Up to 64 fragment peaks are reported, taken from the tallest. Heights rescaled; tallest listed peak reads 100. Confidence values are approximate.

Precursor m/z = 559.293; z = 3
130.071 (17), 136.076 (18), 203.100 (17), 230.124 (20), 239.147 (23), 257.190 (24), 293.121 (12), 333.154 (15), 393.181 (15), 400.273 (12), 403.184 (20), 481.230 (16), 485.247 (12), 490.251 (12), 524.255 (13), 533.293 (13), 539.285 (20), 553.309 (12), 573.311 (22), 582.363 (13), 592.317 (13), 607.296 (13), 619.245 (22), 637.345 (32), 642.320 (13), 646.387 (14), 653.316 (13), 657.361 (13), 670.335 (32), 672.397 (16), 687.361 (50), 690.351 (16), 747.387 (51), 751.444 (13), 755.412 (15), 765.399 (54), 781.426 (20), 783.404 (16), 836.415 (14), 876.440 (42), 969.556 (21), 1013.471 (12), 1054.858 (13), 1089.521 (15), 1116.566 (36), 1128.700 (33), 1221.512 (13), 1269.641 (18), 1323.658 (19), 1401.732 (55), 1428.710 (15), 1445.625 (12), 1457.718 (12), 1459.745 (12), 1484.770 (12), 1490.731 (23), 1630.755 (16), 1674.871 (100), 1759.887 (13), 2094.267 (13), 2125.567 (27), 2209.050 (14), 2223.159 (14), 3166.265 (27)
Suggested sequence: TRGLGFDEIRQQQQ
Match confidence: secure
Could also be: none close
Chemical formula: C70H114N24O24; Calculated mass: 1674.8438 Da; Backbone bonds with an ion: 7 of 13; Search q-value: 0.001; Protein's organism: Homo sapiens; Observed mass: 1674.857 Da
Marked peaks: 573.311 (b10^2), 637.345 (b11^2), 670.335 (y5-17), 687.361 (y5), 747.387 (b7), 765.399 (b13^2), 783.404 (y6-17), 876.440 (b8), 1401.732 (b12)

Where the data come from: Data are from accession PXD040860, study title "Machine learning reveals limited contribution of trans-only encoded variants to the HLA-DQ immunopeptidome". Species sampled: Homo sapiens. Recorded for this sample: run type: fraction series; strain: IHW09013; material: HLA-homozygous B lymphoblastoid cells; medium: RPMI with 15% fetal bovine serum and sodium pyruvate; extract: HLA-DQ-bound peptides (SPVL3 antibody affinity eluate); fraction: RP-HPLC fraction 19. Digestion: none; peptides measured without protease treatment. The experiment used TripleTOF 5600 as its mass spectrometer.